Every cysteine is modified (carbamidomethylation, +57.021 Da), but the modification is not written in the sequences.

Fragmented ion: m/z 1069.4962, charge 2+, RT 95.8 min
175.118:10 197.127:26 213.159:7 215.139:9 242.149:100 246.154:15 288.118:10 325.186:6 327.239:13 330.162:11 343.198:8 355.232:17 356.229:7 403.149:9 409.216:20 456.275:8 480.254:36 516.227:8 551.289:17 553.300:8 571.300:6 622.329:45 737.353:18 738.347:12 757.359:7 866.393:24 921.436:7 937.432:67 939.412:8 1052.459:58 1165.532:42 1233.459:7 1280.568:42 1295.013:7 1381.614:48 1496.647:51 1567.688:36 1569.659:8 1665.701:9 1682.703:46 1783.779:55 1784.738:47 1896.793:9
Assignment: AAVLTDADTDLDAEDAAAYAR - 99%
PTMs: none
Chemical formula: C89H140N24O37
Error: -1.5 ppm
Cleavages seen: 18 of 20
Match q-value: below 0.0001
Source protein: Heptaprenylglyceryl phosphate synthase (pcrB, A0ABM5LTN7)
Precursor neutral mass: 2136.978 Da
Peak identities:
242.15,b3
937.43,y9
1052.46,y10
1783.78,y17
1496.65,y14
1381.61,y13
1682.70,y16
622.33,y6
1165.53,y11
1280.57,y12
1567.69,y15
480.25,y4
197.13,internal LT-H2O
866.39,y8
409.22,y3
737.35,y7
355.23,b4
551.29,y5
246.15,y2
327.24,a4
330.16,internal LTD
175.12,y1
288.12,internal TDA
215.14,internal LT
1665.70,y16-NH3
456.28,b5
553.30,b6-H2O
1569.66,b16-H2O
213.16,internal VL
757.36,b8
571.30,b6

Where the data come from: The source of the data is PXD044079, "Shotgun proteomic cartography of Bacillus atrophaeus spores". Organism: Bacillus atrophaeus ATCC 9372. Recorded for this sample: strain: ATCC 9372; material: spores; extract: SDS-PAGE single band, trypsin digest. Protein digestion was performed with trypsin. Data were collected on Q Exactive HF.